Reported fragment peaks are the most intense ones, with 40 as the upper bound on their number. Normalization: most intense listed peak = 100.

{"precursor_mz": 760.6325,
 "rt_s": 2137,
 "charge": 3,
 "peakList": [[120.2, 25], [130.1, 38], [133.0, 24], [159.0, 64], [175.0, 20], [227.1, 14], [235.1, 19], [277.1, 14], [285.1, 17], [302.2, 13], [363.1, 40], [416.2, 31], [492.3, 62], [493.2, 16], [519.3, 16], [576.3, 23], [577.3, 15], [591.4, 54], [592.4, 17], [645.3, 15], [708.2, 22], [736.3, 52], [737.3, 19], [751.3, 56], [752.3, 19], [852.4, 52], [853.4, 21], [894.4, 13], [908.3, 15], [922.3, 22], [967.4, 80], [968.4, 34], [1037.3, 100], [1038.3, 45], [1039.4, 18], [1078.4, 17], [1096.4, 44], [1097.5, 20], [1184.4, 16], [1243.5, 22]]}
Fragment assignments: 175.0 [y1 +R]; 363.1 [y3 +ST]; 492.3 [y4 +E]; 591.4 [y5 +V]; 751.3 [y6 +C[+57.0215]]; 852.4 [y7 +T]; 967.4 [y8 +D]; 1096.4 [y9 +E]; 1243.5 [y10 +F]; 416.2 [b4]; 576.3 [b5 +C[+57.0215]]; 736.3 [b6 +C[+57.0215]]; 922.3 [b7 +W]; 1037.3 [b8 +D]; 519.3 [b8++]; 1184.4 [b9 +F]; 1078.4 [y9-H2O]; 227.1 [b2-NH3]; 708.2 [a6]; 894.4 [a7]; 120.2 [F immonium]; 159.0 [W immonium]; 493.2 [y4 iso1]; 592.4 [y5 iso1]; 737.3 [b6 iso1]; 752.3 [y6 iso1]; 853.4 [y7 iso1]; 968.4 [y8 iso1]; 1038.3 [b8 iso1]; 1097.5 [y9 iso1]
Peptide call: SRGDC[+57.0215]C[+57.0215]WDFEDTC[+57.0215]VESTR
Posterior probability: 99%
Also possible: -
Error: +3.5 ppm
Precursor neutral mass: 2278.876 Da
Stretches of unproven order: S1-D4, S16-T17

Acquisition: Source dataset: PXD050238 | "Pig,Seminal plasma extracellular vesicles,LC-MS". Sample species: Sus scrofa domesticus. Sample conditions: strain: Yorkshire; material: seminal plasma extracellular vesicles; extract: ultracentrifugation-isolated vesicles, urea lysis, FASP trypsin digest. Digestion of the proteins employed trypsin. Peptides were fragmented with HCD and the spectra were recorded on Orbitrap Fusion. Low-resolution MS/MS; allow 0.5 m/z on fragment masses.